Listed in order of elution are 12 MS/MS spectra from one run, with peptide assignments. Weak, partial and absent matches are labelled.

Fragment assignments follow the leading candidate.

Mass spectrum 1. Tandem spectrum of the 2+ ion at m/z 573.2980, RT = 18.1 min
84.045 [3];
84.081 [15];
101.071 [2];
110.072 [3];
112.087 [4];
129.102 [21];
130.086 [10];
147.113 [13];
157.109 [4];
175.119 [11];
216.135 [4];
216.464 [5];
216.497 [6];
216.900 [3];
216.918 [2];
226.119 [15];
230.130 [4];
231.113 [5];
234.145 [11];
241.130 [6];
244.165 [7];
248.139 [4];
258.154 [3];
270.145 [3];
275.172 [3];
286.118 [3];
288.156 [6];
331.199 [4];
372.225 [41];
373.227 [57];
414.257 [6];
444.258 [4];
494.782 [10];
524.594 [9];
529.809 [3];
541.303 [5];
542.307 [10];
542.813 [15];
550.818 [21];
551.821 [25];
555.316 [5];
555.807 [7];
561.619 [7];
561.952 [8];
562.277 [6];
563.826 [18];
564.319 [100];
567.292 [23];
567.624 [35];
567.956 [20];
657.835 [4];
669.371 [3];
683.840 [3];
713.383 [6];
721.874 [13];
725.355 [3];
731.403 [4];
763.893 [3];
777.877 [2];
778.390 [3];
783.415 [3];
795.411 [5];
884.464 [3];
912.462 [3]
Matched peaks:
immonium E-H2O	84.05
immonium K-NH3	84.08
immonium Q	101.07
immonium R-NH3	112.09
y1-H2O	129.10
y1-NH3	130.09
y1	147.11
y2-H2O	216.14
y2	234.15
b5	541.30
b6	669.37
b7	783.42
a8	884.46
b8	912.46
Candidates, best first:
1) GDRVIQNESK: favoured, 75%
Precursor neutral mass: 1144.581 Da

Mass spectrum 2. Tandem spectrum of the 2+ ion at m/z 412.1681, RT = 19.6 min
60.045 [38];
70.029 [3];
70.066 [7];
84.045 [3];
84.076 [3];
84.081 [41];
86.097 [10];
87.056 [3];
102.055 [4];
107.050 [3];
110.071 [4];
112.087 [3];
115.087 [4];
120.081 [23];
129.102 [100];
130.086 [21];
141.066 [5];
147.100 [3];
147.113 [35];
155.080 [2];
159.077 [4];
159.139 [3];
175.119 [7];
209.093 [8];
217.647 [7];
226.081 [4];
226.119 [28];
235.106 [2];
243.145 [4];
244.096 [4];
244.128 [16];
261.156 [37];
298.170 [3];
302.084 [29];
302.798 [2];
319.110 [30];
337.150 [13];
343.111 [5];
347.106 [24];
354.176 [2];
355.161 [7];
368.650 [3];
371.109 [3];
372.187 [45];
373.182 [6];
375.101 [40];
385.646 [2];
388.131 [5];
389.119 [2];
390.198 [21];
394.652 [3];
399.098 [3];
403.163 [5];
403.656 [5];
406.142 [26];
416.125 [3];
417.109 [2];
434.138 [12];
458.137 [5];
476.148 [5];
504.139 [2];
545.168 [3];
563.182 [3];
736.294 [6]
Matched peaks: -
Candidates, best first: no reliable match
Precursor neutral mass: 822.322 Da

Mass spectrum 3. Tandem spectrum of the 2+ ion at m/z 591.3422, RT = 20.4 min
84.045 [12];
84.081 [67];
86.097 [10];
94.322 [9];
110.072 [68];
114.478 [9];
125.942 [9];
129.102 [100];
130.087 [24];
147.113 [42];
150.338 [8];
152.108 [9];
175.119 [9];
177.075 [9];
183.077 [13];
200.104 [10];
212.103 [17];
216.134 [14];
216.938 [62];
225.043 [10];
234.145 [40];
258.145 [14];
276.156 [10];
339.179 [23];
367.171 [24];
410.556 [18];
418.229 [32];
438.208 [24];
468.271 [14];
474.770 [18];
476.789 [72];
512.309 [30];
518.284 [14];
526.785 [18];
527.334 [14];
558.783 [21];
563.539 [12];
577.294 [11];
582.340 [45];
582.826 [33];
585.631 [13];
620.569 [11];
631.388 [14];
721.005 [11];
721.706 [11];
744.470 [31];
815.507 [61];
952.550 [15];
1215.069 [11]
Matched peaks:
immonium Q-NH3	84.05
immonium K-NH3	84.08
immonium L/I	86.10
immonium H	110.07
y1-H2O	129.10
y1-NH3	130.09
y1	147.11
b3-H2O	212.10
y2-H2O	216.13
y2	234.15
a4	339.18
b4	367.17
b8^2	418.23
b5	438.21
y8-NH3^2	468.27
b9^2	474.77
y8^2	476.79
y9^2	512.31
b10^2	518.28
precursor-H2O^2	582.34
precursor-NH3^2	582.83
y5	631.39
y6	744.47
y7	815.51
Candidates, best first:
1) GTAHALRQLSK: secure, 99%
Precursor neutral mass: 1180.670 Da

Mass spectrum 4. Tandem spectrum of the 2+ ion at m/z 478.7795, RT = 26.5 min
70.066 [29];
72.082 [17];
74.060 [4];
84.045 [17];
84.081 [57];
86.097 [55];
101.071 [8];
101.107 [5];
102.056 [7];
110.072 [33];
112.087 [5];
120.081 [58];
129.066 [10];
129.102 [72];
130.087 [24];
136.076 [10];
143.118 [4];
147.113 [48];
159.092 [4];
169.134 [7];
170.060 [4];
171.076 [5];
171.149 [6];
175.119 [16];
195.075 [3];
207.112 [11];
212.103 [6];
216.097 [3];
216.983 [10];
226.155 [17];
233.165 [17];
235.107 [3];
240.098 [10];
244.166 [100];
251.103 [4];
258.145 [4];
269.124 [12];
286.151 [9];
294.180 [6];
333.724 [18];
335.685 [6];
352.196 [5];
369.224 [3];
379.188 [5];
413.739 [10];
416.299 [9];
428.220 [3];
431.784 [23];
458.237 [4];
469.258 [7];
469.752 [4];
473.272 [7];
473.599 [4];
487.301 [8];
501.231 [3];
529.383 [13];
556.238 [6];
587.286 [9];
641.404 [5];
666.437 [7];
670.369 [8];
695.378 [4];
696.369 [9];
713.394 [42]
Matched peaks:
immonium P	70.07
immonium Q-NH3	84.05
immonium K-NH3	84.08
immonium L/I	86.10
a1	101.07
immonium K	101.11
immonium R-NH3	112.09
y1-H2O	129.10
y1-NH3	130.09
y1	147.11
b2	216.10
y2-H2O	226.16
y2	244.17
b6-H2O	695.38
b6-NH3	696.37
b6	713.39
Candidates, best first:
1) QSLRLDPK: uncertain, 40%
Precursor neutral mass: 955.544 Da

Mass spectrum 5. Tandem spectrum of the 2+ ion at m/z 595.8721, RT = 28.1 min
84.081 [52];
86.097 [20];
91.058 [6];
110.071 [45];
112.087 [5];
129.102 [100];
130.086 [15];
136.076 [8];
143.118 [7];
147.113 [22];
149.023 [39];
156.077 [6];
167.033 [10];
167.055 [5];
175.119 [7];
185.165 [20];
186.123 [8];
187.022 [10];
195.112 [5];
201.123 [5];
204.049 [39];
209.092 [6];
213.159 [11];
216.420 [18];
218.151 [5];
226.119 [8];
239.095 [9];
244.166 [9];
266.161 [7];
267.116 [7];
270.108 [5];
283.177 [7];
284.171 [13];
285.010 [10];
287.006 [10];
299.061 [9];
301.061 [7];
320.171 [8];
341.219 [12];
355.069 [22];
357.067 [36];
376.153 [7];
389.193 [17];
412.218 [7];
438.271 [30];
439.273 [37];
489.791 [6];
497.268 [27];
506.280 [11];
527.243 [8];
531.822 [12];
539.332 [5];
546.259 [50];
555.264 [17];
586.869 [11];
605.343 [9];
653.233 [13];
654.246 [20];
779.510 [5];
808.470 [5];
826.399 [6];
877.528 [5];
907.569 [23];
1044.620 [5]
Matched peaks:
immonium K-NH3	84.08
immonium L/I	86.10
immonium H	110.07
immonium R-NH3	112.09
y1-H2O	129.10
y1-NH3	130.09
y1	147.11
a2	185.17
b2	213.16
y2-H2O	266.16
y2	284.17
VLQ internal	341.22
y7^2	439.27
y8^2	489.79
y9^2	539.33
precursor-H2O^2	586.87
b7	779.51
y7	877.53
b8	907.57
b9	1044.62
Candidates, best first:
1) LVTPRVLQHK: probable, 90%
Precursor neutral mass: 1189.730 Da

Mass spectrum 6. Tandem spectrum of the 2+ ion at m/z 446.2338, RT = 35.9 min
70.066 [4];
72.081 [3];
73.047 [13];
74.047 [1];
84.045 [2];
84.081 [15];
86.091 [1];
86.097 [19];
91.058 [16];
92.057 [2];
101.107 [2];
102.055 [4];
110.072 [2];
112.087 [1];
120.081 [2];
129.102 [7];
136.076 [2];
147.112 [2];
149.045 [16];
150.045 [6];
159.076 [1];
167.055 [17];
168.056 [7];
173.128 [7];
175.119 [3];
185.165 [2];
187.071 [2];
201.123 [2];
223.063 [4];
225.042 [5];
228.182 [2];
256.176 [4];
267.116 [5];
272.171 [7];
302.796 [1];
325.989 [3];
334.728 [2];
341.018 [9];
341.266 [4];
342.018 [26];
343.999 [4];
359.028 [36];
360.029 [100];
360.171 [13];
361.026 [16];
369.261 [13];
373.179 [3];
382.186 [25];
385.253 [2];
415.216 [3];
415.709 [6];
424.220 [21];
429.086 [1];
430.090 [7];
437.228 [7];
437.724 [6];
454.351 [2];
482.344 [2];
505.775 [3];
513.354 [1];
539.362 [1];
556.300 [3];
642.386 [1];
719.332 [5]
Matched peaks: -
Candidates, best first: none found
Precursor neutral mass: 890.453 Da

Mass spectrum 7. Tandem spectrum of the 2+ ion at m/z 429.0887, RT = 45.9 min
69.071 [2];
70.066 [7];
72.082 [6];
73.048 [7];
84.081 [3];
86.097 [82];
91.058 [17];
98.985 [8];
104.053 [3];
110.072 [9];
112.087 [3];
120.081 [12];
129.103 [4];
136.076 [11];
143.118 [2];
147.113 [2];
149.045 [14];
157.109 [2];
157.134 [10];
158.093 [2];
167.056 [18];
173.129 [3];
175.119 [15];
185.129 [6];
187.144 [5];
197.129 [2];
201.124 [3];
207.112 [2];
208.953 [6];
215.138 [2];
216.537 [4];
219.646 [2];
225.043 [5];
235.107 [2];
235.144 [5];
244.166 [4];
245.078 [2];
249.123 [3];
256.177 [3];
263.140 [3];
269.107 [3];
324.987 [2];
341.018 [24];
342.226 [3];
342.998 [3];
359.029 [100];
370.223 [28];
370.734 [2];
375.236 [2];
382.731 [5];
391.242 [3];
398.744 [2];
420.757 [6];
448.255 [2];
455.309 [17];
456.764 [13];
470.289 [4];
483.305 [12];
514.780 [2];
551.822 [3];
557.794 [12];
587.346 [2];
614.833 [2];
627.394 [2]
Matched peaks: -
Candidates, best first: no peptide assigned
Precursor neutral mass: 856.163 Da

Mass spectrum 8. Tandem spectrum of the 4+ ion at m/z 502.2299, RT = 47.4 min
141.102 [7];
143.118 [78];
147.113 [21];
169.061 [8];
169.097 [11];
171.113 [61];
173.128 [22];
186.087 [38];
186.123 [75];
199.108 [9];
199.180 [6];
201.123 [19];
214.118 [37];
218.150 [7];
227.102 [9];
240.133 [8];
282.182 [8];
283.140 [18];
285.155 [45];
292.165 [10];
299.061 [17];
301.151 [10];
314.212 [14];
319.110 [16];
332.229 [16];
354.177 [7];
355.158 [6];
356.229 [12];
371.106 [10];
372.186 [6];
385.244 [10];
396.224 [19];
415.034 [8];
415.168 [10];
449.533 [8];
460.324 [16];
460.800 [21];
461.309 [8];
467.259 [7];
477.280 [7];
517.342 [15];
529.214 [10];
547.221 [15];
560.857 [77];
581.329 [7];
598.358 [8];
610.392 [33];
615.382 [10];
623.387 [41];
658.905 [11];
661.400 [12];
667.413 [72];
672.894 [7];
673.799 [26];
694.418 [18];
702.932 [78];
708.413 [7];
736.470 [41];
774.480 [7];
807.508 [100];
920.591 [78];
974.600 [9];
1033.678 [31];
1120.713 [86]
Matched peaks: -
Candidates, best first: unassigned
Precursor neutral mass: 2004.890 Da
Some peaks fit a peptide that may have been co-isolated: VANVSLLALYKGKK (3+, m/z 501.98): y1 147.11, b2 171.11, b3 285.16, y3 332.23, y4 460.32, y5 623.39, y6 736.47, y7 807.51, y8 920.59, y9 1033.68, y10 1120.71

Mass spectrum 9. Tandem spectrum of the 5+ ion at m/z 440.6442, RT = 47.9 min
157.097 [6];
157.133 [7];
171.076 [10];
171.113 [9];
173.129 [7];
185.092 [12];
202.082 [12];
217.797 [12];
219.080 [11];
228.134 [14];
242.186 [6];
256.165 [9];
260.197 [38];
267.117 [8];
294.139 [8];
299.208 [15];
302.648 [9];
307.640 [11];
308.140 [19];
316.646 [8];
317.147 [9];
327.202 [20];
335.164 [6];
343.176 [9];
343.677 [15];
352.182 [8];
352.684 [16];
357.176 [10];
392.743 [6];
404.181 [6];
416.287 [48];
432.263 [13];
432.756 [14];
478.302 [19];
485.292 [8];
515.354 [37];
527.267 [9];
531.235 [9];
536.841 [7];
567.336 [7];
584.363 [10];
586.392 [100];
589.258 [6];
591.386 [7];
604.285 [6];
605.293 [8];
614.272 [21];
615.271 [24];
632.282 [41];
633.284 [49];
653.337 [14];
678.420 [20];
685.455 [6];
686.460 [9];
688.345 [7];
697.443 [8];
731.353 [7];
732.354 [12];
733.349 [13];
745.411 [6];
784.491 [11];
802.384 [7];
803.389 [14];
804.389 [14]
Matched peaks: -
Candidates, best first: unidentified
Precursor neutral mass: 2198.185 Da

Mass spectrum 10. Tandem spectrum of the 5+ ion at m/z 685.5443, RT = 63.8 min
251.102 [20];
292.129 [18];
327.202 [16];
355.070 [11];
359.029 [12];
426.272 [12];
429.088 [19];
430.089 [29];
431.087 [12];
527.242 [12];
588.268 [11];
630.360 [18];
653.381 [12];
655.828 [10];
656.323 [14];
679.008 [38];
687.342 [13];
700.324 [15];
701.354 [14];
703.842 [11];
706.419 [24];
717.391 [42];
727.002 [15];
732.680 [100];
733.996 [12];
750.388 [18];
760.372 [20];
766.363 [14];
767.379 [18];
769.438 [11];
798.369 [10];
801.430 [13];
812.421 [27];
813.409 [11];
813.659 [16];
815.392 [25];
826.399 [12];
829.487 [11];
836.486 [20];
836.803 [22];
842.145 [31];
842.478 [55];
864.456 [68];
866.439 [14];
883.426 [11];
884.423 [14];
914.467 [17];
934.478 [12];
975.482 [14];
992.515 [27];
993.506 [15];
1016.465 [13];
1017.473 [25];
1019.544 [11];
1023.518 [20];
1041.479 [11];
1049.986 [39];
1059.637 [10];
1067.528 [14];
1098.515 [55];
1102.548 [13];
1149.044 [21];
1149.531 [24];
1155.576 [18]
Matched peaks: -
Candidates, best first: none found
Precursor neutral mass: 3422.685 Da

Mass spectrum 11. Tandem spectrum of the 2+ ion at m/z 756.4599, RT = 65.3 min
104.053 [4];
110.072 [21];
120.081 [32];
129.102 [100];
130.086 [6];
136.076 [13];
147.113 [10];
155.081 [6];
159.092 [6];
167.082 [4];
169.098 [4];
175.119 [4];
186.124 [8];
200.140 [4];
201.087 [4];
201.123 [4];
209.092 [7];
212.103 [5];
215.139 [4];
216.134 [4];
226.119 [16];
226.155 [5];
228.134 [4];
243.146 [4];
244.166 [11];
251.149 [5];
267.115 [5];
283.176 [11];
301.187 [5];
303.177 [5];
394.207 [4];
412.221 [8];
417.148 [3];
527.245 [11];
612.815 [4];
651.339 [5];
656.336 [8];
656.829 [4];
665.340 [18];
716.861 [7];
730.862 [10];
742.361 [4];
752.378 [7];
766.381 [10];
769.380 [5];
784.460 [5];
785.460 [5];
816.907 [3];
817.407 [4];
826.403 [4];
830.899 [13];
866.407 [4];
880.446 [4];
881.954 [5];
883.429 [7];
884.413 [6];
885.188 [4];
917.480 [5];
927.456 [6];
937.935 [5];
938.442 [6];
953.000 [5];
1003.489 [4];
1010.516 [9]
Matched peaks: -
Candidates, best first: no confident match
Precursor neutral mass: 1510.905 Da

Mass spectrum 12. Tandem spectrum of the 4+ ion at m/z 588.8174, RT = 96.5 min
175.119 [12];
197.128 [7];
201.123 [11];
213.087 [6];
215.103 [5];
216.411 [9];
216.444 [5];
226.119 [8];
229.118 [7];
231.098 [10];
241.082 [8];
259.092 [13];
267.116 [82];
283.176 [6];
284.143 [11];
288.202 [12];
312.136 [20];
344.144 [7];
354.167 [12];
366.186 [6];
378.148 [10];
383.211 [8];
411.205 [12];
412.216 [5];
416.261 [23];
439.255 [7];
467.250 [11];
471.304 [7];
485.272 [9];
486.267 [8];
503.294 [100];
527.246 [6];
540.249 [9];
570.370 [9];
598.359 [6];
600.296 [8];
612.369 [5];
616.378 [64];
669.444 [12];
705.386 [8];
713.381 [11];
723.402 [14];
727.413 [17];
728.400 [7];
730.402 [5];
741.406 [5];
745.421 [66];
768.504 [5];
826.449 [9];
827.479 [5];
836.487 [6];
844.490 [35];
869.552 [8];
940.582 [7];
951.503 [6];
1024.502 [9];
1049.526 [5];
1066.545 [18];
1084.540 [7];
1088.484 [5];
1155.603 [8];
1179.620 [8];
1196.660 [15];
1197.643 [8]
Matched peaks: -
Candidates, best first: no reliable match
Precursor neutral mass: 2351.240 Da
Some peaks fit a peptide that may have been co-isolated: VDGDALMKDVEEIATVVVAKPR (4+, m/z 589.57): y1 175.12, b2 215.10, y4 471.30, y5 570.37, y6 669.44, y7 768.50, y8 869.55

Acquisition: The sample analysed here came from Mus musculus. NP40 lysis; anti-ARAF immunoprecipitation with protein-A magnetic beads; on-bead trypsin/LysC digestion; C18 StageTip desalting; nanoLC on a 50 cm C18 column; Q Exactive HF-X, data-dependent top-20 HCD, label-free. Protein digestion was performed with trypsin. For these measurements the instrument was Q Exactive HF-X and fragmentation was done by HCD.